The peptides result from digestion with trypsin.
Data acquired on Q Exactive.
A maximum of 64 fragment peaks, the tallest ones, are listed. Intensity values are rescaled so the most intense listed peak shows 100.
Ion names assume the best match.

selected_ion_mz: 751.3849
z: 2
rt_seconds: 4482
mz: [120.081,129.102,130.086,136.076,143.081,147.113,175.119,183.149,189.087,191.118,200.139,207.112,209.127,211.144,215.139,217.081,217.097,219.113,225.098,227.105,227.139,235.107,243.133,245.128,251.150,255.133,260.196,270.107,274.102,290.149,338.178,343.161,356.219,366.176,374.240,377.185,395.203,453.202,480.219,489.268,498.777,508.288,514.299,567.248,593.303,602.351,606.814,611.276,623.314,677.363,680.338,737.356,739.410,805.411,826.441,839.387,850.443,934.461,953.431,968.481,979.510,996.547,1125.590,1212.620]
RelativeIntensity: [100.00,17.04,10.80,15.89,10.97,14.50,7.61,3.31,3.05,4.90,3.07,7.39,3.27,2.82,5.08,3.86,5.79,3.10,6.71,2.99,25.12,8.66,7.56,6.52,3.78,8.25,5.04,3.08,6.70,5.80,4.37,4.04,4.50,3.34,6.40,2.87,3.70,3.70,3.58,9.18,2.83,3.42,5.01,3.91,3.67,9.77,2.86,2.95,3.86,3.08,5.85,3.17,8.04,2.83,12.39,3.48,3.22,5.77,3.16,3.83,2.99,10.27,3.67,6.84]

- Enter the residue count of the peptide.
  The peptide is 14 residues long.

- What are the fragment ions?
    120.08 imm F
  129.10 y1-18
  130.09 y1-17
  143.08 b2
  147.11 y1
  189.09 SE-28 internal
  191.12 AF-28 internal
  207.11 FS-28 internal
  217.08 SE internal
  217.10 FS-18 internal
  219.11 AF internal
  225.10 SH internal
  235.11 FS internal
  251.15 HL internal
  260.20 y2
  274.10 SEG internal
  290.15 b3
  343.16 LDN internal
  366.18 HLD internal
  374.24 y3
  377.19 b4
  395.20 GLSH internal
  480.22 HLDN internal
  489.27 y4
  498.78 y9^2+
  602.35 y5
  606.81 y11^2+
  739.41 y6
  826.44 y7
  996.55 y9
  1125.59 y10
  1212.62 y11

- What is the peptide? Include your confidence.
    AAFSEGLSHLDNLK, firm

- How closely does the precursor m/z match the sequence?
  The error is -1.3 ppm, given a calculated m/z of 751.3859.

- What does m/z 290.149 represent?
  m/z 290.149 is b3: the first 3 residues (AAF), charge 1+.

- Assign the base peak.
  The m/z 120.081 peak is imm F, meaning the immonium ion of phenylalanine.

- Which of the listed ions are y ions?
  y1, y2, y3, y4, y5, y6, y7, y9, y10 and y11.